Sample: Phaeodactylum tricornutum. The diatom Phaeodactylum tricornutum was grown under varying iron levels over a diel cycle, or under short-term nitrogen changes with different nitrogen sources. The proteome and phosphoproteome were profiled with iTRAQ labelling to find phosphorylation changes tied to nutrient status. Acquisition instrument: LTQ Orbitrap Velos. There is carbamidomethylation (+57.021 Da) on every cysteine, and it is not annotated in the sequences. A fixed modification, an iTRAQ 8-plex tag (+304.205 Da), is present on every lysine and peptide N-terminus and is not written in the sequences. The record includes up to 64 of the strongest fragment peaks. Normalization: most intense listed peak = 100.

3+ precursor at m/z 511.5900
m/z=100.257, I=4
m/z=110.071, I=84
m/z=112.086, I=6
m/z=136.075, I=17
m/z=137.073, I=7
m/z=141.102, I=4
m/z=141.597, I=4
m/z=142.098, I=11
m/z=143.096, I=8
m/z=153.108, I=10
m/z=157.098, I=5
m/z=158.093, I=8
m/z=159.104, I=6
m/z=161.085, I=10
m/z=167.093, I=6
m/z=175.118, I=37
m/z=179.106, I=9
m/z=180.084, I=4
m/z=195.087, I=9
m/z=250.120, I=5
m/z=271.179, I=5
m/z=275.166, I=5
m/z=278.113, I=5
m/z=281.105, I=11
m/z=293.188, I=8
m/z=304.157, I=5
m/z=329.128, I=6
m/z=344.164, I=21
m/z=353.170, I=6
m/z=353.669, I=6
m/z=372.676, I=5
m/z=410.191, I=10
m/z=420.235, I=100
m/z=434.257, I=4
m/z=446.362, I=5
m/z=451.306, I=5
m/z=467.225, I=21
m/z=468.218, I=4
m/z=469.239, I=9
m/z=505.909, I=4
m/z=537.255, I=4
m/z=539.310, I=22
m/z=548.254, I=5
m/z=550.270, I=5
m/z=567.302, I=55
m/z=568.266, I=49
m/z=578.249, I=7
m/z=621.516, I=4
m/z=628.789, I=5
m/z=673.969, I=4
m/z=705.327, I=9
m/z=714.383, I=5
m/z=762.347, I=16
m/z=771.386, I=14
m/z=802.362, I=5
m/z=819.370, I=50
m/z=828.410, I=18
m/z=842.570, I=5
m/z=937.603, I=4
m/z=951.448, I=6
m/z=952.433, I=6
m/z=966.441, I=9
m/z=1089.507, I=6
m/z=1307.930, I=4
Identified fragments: 110.071 H immonium, 112.086 R-NH3 immonium, 136.075 Y immonium, 158.093 y1-NH3, 167.093 int. GH-CO, 175.118 y1, 195.087 int. GH, 304.157 y2, 344.164 y5-H2O++, 353.170 y5++, 372.676 y6-H2O++, 410.191 y7++, 420.235 b1, 467.225 y3, 505.909 parent-NH3+++, 539.310 a2, 548.254 y9-H2O++, 550.270 y4-H2O, 567.302 b2, 568.266 y4, 705.327 y5, 714.383 b3, 762.347 y6, 771.386 b4, 802.362 y7-NH3, 819.370 y7, 828.410 b5, 966.441 y8
Plausible peptides: {"DFFGGHTYER": 0.90}
Modified residues: only the fixed ones
Precursor error: +7.8 ppm
Matched intensity: 73%
Residues the ladder does not order: none